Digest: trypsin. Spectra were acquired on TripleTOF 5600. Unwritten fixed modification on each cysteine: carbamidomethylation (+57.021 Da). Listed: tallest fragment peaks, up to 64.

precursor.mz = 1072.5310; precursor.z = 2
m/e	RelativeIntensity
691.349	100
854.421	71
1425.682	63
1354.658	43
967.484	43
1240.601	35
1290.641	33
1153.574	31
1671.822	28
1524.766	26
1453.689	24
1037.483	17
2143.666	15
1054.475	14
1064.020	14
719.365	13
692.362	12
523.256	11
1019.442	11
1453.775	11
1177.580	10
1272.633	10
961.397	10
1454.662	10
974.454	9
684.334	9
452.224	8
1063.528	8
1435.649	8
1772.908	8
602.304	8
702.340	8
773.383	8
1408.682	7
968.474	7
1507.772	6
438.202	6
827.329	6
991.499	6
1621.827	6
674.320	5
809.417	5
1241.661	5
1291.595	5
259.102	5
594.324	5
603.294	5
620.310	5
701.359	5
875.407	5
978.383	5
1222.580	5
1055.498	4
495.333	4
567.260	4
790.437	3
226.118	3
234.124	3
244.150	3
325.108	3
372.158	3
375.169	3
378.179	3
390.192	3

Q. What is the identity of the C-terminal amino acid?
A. Arginine (R).

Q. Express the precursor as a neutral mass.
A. In daltons, 2143.047, from (m/z − 1.00728) × 2.

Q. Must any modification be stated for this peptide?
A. Modifications to report: none.

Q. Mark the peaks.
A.
  691.35 y6
  854.42 y7
  1425.68 y12
  1354.66 y11
  967.48 y8
  1240.60 y10
  1290.64 b12
  1153.57 y9
  1671.82 y14
  1524.77 y13
  1453.69 b13
  1064.02 prec-NH3++
  719.37 b7
  523.26 y4
  1177.58 b11
  1272.63 b12-H2O
  974.45 b10-NH3
  452.22 y3
  1063.53 prec-H2O++
  1772.91 y15
  602.30 b6-H2O
  702.34 b7-NH3
  773.38 b8-NH3
  1408.68 y12-NH3
  991.50 b10
  1621.83 b15
  674.32 y6-NH3
  259.10 b3
  620.31 b6
  701.36 b7-H2O
  1222.58 y10-H2O

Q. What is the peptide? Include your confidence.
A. SGNLTFVANSWIYPAANYR (confident)

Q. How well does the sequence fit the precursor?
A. Calculation gives m/z 1072.5316, hence an error of -0.6 ppm.

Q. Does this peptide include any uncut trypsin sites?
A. It has none.